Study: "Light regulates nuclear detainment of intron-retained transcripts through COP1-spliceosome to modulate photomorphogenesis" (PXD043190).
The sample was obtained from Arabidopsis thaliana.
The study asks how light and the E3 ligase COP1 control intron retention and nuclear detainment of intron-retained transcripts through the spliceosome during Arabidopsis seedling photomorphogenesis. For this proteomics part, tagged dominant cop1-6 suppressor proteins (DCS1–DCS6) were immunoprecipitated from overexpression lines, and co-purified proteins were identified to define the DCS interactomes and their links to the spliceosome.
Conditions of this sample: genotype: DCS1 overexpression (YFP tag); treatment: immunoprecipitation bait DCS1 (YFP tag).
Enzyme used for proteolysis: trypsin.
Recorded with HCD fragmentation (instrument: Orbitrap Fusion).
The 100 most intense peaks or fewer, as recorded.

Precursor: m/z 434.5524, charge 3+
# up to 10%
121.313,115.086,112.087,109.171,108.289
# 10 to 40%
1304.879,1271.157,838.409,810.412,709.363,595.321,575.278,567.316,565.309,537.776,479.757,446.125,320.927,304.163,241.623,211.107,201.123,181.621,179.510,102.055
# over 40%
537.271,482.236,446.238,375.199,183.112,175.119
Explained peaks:
  175.12 y1 +R
  304.16 y2 +E
  375.20 y3 +A
  446.24 y4 +A
  575.28 y5 +E
  479.76 y8 2+ +RLN
  537.27 y9 2+ +D
  211.11 b2-H2O
  482.24 b4-H2O
  241.62 b4-H2O 2+
  595.32 b5-H2O
  709.36 b6-H2O
  838.41 b7-H2O
  102.06 a1
  201.12 a2
  112.09 imm(R-NH3)
  537.78 y9 2+ isotope
Peptide candidates:
1) EVDRLNEAAER - 99%
PTMs: none
Theoretical neutral mass: 1300.6371 Da
Mass error: -1.4 ppm
Measured neutral mass: 1300.635 Da